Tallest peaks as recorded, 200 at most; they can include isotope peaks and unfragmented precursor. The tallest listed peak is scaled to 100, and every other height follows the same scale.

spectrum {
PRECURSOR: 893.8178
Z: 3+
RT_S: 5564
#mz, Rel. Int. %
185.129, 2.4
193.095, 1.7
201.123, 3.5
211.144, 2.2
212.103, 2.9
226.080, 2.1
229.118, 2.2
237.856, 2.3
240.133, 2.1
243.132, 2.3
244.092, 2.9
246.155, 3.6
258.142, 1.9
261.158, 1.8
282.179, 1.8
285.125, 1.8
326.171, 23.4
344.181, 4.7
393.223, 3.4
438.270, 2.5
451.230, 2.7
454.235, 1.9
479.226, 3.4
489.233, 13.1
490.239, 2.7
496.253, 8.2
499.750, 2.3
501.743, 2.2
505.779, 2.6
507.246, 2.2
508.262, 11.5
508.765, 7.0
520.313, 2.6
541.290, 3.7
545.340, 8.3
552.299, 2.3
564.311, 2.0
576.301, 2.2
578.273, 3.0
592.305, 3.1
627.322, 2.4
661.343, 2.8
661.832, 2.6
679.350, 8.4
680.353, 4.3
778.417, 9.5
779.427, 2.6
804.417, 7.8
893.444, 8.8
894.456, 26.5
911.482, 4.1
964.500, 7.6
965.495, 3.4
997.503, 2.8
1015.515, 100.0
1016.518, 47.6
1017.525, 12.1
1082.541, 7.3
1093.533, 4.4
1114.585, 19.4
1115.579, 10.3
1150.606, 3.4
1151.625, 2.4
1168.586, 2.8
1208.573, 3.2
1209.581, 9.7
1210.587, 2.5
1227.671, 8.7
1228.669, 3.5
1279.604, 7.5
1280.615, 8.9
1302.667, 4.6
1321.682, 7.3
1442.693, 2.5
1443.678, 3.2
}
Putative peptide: GNPGGLLTSAVDVASLLVPNGSDIVSAR (confidence 90%)
Modifications: none | Chemical formula: C115H195N33O40 | Error: +2.9 ppm | Explained intensity: 55% | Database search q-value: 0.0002 | Protein's organism: Phaeodactylum tricornutum | Neutral mass: 2678.432 Da
Marked peaks: 201.123: int(SL); 212.103: int(NP); 229.118: int(DI); 240.133: int(SAV-H2O); 246.155: y2; 258.142: int(SAV); 438.270: int(PGGLL); 479.226: b6-NH3; 496.253: b6; 499.750: y10-NH3^2+; 508.262: y10^2+; 508.765: y10^2+ M+1; 545.340: y5; 592.305: b7-NH3; 804.417: y8; 997.503: y10-H2O; 1015.515: y10; 1016.518: y10 M+1; 1017.525: y10 M+2; 1082.541: b12; 1114.585: y11; 1115.579: y11 M+1; 1227.671: y12; 1228.669: y12 M+1; 1321.682: b15-H2O

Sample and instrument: Species sampled: Phaeodactylum tricornutum. Sample details: material: cells. The digestion used trypsin. Spectrometer: Q Exactive Plus.